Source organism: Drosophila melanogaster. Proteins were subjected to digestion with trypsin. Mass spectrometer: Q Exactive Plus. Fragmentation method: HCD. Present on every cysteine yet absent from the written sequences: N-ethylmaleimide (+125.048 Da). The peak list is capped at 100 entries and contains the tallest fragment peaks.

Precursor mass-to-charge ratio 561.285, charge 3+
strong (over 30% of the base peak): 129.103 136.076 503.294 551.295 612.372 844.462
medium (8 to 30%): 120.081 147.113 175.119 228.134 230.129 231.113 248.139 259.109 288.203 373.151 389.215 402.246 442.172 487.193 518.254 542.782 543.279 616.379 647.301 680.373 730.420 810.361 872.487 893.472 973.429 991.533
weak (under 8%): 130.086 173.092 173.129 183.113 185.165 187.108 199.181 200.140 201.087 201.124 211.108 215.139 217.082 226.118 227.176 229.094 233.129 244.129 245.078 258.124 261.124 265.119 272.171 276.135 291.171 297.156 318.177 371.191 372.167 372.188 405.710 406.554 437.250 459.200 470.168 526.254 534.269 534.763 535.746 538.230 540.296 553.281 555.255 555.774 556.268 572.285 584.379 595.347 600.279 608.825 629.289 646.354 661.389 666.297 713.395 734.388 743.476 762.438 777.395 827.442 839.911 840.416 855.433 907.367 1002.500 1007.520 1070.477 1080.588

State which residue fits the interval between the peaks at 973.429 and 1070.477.
A residue mass of 97.053, that of proline (P), matches the observed gap of 97.048.

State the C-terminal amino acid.
Lysine, symbol K.

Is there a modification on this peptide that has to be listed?
No, none to report.

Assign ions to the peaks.
y1-18	129.103
y1-17	130.086
imm(Y)	136.076
y1	147.113
y2-17	187.108
y3	318.177
y4-17	372.188
y4	389.215
y5	518.254
y9(2+)	535.746
a5	584.379
b5-17	595.347
b5	612.372
y6-18	629.289
y6	647.301
y7	810.361
b7	872.487
y8	973.429
y9	1070.477

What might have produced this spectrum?
KLEQLPYYEEANGK 0.99
Further peaks fit a co-eluting peptide: QFNNITNLR, charge 2, m/z 560.30; its peaks: y1 175.119, b2 276.135, y2 288.203, y3 402.246, y4 503.294, y5 616.379, y6 730.420, y7 844.462, y8 991.533